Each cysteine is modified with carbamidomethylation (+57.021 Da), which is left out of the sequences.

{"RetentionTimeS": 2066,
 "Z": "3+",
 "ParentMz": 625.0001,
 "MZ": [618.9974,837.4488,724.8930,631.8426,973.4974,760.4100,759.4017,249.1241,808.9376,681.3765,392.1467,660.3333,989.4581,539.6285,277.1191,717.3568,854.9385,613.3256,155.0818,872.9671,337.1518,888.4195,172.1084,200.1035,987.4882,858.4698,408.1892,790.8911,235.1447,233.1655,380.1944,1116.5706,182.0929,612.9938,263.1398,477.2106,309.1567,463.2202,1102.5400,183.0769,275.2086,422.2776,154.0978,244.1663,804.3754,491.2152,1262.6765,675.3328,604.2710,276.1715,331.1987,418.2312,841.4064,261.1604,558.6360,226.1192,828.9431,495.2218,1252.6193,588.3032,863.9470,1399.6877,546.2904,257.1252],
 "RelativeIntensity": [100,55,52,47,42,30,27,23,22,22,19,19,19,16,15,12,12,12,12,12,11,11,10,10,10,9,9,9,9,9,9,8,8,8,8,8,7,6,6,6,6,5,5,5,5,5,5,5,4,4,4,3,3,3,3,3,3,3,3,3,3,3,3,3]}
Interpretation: QAGPASVPLRSEEEFKK (prob. 99%)
Elemental formula: C82H133N23O27
Calculated mass: 1871.9741 Da
Explained intensity: 59%
Backbone bonds with an ion: 10 of 16
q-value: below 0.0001
Stretches of unproven order: P8-E14
Fragment matches:
275.2086 → y2 +KK
422.2776 → y3 +F
1262.6765 → y10
631.8426 → y10²⁺
681.3765 → y11²⁺ +V
724.8930 → y12²⁺ +S
760.4100 → y13²⁺ +A
808.9376 → y14²⁺ +P
539.6285 → y14³⁺
837.4488 → y15²⁺ +G
558.6360 → y15³⁺
872.9671 → y16²⁺ +A
200.1035 → b2 +QA
257.1252 → b3 +G
863.9470 → b16²⁺
828.9431 → y15-NH3²⁺
182.0929 → b2-H2O
183.0769 → b2-NH3
337.1518 → b4-NH3
408.1892 → b5-NH3
495.2218 → b6-NH3
717.3568 → b14-H2O²⁺
790.8911 → b15-H2O²⁺
854.9385 → b16-H2O²⁺
172.1084 → a2
618.9974 → parent-H2O³⁺
155.0818 → int. GP
226.1192 → int. AGP
276.1715 → int. FK
Probably mixed in: FEDVVNQSSPK [z=2] - y2 244.1663, b2 277.1191, y3 331.1987, b3 392.1467, y4 418.2312, b4 491.2152, y5 546.2904, y6 660.3333, y7 759.4017, y8 858.4698, y9 973.4974, y10 1102.5400

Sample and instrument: The analysed material came from Cricetulus griseus. Experimental condition: strain: CHO-K1GS (non-antibody producing); material: cell pellet; medium: CD FortiCHO with 4 mM L-glutamine; treatment: cycloheximide before harvest; dose: 100 µg/ml for 5 min; time: 96 h (exponential phase). Proteolysis: trypsin. MS/MS on Orbitrap Eclipse, fragmentation by HCD.